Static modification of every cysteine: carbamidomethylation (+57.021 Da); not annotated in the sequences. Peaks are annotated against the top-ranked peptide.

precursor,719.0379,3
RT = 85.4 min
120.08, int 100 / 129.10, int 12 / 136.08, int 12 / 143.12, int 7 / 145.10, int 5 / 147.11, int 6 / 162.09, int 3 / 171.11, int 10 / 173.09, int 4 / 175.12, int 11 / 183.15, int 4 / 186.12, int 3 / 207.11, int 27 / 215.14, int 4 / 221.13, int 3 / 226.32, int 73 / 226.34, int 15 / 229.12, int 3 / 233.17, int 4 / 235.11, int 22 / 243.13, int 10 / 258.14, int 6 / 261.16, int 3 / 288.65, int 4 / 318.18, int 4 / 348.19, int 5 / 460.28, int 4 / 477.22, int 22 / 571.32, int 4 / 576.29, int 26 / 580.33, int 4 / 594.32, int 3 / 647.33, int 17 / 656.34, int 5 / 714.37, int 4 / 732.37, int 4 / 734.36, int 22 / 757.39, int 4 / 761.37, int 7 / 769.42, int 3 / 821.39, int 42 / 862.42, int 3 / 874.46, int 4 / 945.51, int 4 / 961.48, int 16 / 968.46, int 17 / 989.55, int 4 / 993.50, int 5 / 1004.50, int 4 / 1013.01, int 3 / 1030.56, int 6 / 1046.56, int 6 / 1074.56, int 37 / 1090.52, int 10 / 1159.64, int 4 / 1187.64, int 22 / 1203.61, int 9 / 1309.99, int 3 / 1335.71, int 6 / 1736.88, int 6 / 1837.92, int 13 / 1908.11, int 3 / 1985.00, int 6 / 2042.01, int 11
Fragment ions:
| m/z | ion |
|---|---|
| 175.12 | y_1 |
| 477.22 | y_4 |
| 576.29 | y_5 |
| 288.65 | y_5^2 |
| 647.33 | y_6 |
| 734.36 | y_7 |
| 821.39 | y_8 |
| 968.46 | y_9 |
| 1736.88 | y_16 |
| 1837.92 | y_17 |
| 1985.00 | y_18 |
| 2042.01 | y_19 |
| 171.11 | b_2 |
| 318.18 | b_3 |
| 945.51 | b_9 |
| 1074.56 | b_10 |
| 1187.64 | b_11 |
| 594.32 | b_11^2 |
| 571.32 | b_6-H2O |
| 143.12 | a_2 |
| 1046.56 | a_10 |
| 1159.64 | a_11 |
| 207.11 | internal FS-CO |
| 215.14 | internal EL-CO |
| 233.17 | internal LF-CO |
| 235.11 | internal FS |
| 243.13 | internal EL |
| 258.14 | internal SAV |
| 261.16 | internal LF |
| 348.19 | internal LFS |
| 120.08 | immonium F |
Putative peptide: LGFTGLRAEELFSSAVCAAR
Certainty: 99%
PTMs: only the fixed ones | Chemical formula: C94H151N27O29S | Calculated monoisotopic mass: 2154.0892 Da | Matched intensity: 65% | Cleavages seen: 13 of 19 | Protein: Chronophin (Pdxp, Q8VD52) | Taxon: Rattus norvegicus | Stretches of unproven order: G5-E9, C17-A19

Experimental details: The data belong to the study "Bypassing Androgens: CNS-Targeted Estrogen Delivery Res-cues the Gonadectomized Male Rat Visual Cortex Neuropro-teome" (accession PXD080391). The specimen is from Rattus norvegicus. Experimental condition: strain: Brown Norway; material: visual cortex; treatment: orchiectomy. For digestion, trypsin was used. Which instrument? Orbitrap Exploris 480.